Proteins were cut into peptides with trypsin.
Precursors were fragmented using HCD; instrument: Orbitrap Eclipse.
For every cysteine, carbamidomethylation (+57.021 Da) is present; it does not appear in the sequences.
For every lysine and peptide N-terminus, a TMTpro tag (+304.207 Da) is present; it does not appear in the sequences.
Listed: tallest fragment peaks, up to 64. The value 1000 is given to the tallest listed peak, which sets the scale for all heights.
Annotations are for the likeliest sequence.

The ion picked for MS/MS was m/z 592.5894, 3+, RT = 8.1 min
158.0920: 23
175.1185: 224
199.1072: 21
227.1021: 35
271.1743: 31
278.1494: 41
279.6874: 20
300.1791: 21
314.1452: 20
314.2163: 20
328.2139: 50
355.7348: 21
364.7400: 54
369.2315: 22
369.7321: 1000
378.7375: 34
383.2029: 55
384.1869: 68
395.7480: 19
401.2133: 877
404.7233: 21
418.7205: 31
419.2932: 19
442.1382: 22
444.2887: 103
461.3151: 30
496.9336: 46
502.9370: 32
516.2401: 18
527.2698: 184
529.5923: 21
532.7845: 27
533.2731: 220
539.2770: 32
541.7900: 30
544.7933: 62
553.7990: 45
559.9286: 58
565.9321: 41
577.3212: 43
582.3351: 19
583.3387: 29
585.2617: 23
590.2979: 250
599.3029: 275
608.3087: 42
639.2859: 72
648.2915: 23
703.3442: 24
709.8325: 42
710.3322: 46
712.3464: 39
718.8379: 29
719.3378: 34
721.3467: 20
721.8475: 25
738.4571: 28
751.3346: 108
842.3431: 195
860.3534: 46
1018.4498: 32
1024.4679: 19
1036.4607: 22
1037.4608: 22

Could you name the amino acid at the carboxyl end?
The residue is arginine (R).

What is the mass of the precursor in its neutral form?
The expression (m/z − 1.00728) × 3 evaluates to 1774.746 Da.

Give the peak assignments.
175.1185: y(1) +R
401.2133: y(3) +PE
516.2401: y(4) +D
461.3151: b(1) +R
279.6874: b(2)^2+ +P
328.2139: b(3)^2+ +P
418.7205: b(4)^2+ +T[Phospho]
158.0920: y(1)-NH3
383.2029: y(3)-H2O
384.1869: y(3)-NH3
585.2617: y(5)-H3PO4
842.3431: y(7)-H3PO4
271.1743: b(2)-NH3^2+
738.4571: b(4)-H3PO4
369.7321: b(4)-H3PO4^2+
639.2859: b(8)-H3PO4^2+
559.9286: prec-H3PO4^3+
199.1072: internal PE-CO
227.1021: internal PE

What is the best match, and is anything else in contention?
RPPT[Phospho]PCS[Phospho]DPER - 99%